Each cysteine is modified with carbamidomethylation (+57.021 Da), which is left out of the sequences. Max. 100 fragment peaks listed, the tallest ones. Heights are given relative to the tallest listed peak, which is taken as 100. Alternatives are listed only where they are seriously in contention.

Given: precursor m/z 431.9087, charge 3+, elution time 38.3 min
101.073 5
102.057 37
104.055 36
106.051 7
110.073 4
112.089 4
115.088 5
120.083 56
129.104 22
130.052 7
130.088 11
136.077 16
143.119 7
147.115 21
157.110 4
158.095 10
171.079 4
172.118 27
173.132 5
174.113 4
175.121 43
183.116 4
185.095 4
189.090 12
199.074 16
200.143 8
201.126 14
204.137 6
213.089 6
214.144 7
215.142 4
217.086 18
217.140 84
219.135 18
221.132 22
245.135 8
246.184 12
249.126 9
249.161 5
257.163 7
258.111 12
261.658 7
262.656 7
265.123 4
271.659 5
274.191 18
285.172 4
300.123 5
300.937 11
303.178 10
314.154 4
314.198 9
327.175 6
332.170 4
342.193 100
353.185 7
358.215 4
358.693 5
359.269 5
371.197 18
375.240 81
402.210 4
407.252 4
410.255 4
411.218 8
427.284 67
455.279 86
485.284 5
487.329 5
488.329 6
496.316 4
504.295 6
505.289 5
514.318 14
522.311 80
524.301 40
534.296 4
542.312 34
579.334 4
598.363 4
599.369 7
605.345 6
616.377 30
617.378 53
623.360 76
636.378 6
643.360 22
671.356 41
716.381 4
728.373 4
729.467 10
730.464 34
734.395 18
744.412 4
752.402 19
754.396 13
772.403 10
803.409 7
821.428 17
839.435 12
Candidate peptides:
1) RGAGISETFTVR (very high)
Modified residues: none; Chemical formula: C55H92N18O18; Monoisotopic mass: 1292.6837 Da; Precursor mass error: +15.9 ppm; Backbone bonds with an ion: 9 of 11; Protein match: Large ribosomal subunit protein bL19 (rplS, A0A1D2L9U0); Protein positions: 50-61
Marked peaks:
342.193	b4
455.279	b5
375.240	y3
522.311	y4
623.360	y5
427.284	a5
120.083	imm. F
175.121	y1
671.356	b7
524.301	b6-H2O
102.057	imm. E
542.312	b6
221.132	internal-TF-CO
643.360	a7
752.402	y6
217.086	internal-SE
219.135	b5-H2O++
734.395	y6-H2O
274.191	y2
821.428	y7-H2O
199.074	internal-SE-H2O
201.126	internal-IS
514.318	a6
754.396	b8-H2O
839.435	y7
189.090	internal-SE-CO
772.403	b8
303.178	y5-H2O++
158.095	y1-NH3
314.198	a4
249.126	internal-TF
411.218	y7-H2O++
257.163	y2-NH3
262.656	b6-H2O++
261.658	y4++
605.345	y5-H2O
504.295	y4-H2O
327.175	b7-H2O++
271.659	b6++
173.132	internal-IS-CO
505.289	y4-NH3
744.412	a8
112.089	imm. R-NH3
285.172	b3
358.215	y3-NH3
157.110	y1-H2O
183.116	internal-IS-H2O

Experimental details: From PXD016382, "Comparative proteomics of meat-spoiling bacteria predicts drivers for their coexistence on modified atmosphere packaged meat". Recorded for this sample: material: bacterial cells; medium: meat simulation medium; time: exponential growth phase. Digestion was done with trypsin. Instrument = Q Exactive HF-X; fragmentation = HCD.